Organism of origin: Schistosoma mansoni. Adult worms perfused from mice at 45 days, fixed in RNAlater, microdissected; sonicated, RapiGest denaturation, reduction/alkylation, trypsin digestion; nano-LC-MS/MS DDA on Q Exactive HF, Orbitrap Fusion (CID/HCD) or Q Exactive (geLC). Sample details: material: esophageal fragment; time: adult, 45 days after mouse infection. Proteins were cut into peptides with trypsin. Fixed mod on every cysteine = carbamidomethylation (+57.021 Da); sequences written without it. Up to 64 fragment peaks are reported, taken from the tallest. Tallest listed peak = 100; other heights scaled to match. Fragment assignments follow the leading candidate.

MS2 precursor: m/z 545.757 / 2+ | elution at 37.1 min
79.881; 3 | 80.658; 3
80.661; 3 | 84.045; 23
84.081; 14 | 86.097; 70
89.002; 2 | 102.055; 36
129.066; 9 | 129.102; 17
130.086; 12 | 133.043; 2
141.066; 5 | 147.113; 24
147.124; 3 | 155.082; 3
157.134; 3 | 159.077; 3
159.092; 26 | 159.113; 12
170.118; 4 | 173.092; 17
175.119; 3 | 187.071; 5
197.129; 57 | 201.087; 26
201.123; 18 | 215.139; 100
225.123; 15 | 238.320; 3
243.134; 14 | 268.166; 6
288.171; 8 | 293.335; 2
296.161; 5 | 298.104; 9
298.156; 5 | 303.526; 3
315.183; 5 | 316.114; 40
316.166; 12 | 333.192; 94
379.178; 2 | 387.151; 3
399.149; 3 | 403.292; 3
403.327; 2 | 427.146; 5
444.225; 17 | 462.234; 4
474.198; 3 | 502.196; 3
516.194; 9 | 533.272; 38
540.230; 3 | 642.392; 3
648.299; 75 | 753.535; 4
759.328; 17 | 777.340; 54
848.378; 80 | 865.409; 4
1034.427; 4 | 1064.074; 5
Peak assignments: 84.045 is immonium E-H2O, 84.081 is immonium K-NH3, 86.097 is immonium L/I, 102.055 is a1+, 129.102 is y1-H2O+, 130.086 is y1-NH3+, 147.113 is y1+, 159.077 is int(DA-CO), 159.092 is immonium W, 173.092 is int(AE-CO), 187.071 is int(DA), 201.087 is int(AE), 215.139 is a2+, 225.123 is b2-H2O+, 243.134 is b2+, 296.161 is b3-H2O+, 298.104 is int(AED-H2O), 315.183 is y2-H2O+, 316.114 is int(AED), 316.166 is y2-NH3+, 333.192 is y2+, 387.151 is int(AEDA), 444.225 is y3-H2O+, 462.234 is y3+, 502.196 is int(DAEW), 533.272 is y4+, 540.230 is b5-H2O+, 648.299 is y5+, 759.328 is y6-H2O+, 777.340 is y6+, 848.378 is y7+
Proposed peptides:
1) ELAEDAEWK, 0.99
Cleavages seen: 7 of 8
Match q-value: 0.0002
Neutral mass: 1089.499 Da